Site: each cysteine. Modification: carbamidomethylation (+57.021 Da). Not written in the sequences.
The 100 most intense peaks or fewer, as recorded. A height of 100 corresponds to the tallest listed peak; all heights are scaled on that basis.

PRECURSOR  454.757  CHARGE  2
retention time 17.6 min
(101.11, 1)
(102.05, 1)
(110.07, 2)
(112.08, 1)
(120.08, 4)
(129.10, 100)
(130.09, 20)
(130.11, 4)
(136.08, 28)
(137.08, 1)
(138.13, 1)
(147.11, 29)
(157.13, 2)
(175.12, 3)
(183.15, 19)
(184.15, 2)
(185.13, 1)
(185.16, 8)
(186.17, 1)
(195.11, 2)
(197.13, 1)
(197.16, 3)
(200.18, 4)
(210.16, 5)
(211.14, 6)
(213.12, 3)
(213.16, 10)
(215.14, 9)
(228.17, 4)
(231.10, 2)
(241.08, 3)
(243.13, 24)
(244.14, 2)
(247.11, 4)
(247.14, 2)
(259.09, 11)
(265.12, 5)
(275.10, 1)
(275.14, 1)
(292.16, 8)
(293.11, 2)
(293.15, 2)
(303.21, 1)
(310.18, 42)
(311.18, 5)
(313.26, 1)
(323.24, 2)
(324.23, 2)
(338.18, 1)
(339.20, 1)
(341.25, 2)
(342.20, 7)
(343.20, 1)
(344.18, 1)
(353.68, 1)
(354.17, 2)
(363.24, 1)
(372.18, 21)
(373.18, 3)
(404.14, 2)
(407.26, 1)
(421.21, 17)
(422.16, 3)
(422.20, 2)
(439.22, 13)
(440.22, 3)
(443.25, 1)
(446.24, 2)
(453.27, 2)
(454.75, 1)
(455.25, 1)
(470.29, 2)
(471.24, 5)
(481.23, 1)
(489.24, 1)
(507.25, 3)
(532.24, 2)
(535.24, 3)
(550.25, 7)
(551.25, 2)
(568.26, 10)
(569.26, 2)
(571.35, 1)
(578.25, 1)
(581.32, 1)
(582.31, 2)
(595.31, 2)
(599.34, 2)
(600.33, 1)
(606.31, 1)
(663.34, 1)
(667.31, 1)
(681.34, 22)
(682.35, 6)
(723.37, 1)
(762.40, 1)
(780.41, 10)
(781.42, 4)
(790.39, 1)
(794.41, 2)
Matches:
- KVLEEYK [0.99]
Modifications: none
Chemical formula: C42H69N9O13
Calculated mass: 907.5015 Da
Bond coverage: 6 of 6
Fragment matches:
147.11,y1 +K
310.18,y2 +Y
439.22,y3 +E
568.26,y4 +E
681.34,y5 +L
780.41,y6 +V
228.17,b2 +KV
341.25,b3 +L
470.29,b4 +E
599.34,b5 +E
762.40,b6 +Y
129.10,y1-H2O
130.09,y1-NH3
292.16,y2-H2O
293.15,y2-NH3
421.21,y3-H2O
550.25,y4-H2O
663.34,y5-H2O
210.16,b2-H2O
211.14,b2-NH3
323.24,b3-H2O
324.23,b3-NH3
582.31,b5-NH3
101.11,a1
200.18,a2
313.26,a3
446.24,p-NH3++
185.16,internal VL-CO
213.16,internal VL
215.14,internal LE-CO
231.10,internal EE-CO
241.08,internal EE-H2O
243.13,internal LE
259.09,internal EE
265.12,internal EY-CO
275.10,internal EY-H2O
293.11,internal EY
342.20,internal VLE
372.18,internal LEE
404.14,internal EEY-H2O
422.16,internal EEY
471.24,internal VLEE
535.24,internal LEEY
102.05,imm(E)
136.08,imm(Y)
130.11,y1-H2O M+1
137.08,imm(Y) M+1
186.17,internal VL-CO M+1
244.14,internal LE M+1
311.18,y2 M+1
343.20,internal VLE M+1
373.18,internal LEE M+1
440.22,y3 M+1
551.25,y4-H2O M+1
569.26,y4 M+1
682.35,y5 M+1
781.42,y6 M+1

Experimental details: Conditions of this sample: run type: standard. Fragment ions were generated by HCD. Sample: chemically synthesised peptides.